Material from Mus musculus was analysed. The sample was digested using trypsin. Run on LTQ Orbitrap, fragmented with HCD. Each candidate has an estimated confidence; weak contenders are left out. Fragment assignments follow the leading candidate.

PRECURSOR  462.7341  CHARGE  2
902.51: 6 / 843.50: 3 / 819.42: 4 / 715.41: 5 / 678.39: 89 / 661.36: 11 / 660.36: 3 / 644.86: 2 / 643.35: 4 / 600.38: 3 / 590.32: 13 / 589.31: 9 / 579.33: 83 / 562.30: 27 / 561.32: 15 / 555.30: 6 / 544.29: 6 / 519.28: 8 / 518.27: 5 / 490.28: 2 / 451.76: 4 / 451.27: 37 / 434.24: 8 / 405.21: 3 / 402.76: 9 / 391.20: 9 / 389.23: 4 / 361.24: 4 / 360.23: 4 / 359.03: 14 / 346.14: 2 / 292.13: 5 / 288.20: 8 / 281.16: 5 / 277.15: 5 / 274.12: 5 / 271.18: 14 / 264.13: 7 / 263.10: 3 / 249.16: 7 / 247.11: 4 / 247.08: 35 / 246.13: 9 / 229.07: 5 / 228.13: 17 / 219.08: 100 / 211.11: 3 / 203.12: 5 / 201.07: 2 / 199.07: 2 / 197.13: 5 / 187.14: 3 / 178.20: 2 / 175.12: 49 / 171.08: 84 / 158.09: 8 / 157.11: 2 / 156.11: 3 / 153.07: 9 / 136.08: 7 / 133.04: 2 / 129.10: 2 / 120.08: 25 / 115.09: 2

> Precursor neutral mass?
Neutral mass = 2 × (m/z − 1.00728) = 923.454 Da.

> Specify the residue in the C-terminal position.
Arginine, symbol R.

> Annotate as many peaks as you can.
175.12 (y1), 288.20 (y2), 451.27 (y3), 579.33 (y4), 678.39 (y5), 247.08 (b2), 346.14 (b3), 157.11 (y1-H2O), 158.09 (y1-NH3), 271.18 (y2-NH3), 434.24 (y3-NH3), 561.32 (y4-H2O), 562.30 (y4-NH3), 229.07 (b2-H2O), 219.08 (a2), 228.13 (VQ internal), 249.16 (YL-CO internal), 264.13 (QY-CO internal), 277.15 (YL internal), 292.13 (QY internal), 391.20 (VQY internal), 405.21 (QYL internal), 136.08 (immonium Y)

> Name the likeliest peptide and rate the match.
DMVQYLR - 0.99

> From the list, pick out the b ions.
b2 and b3.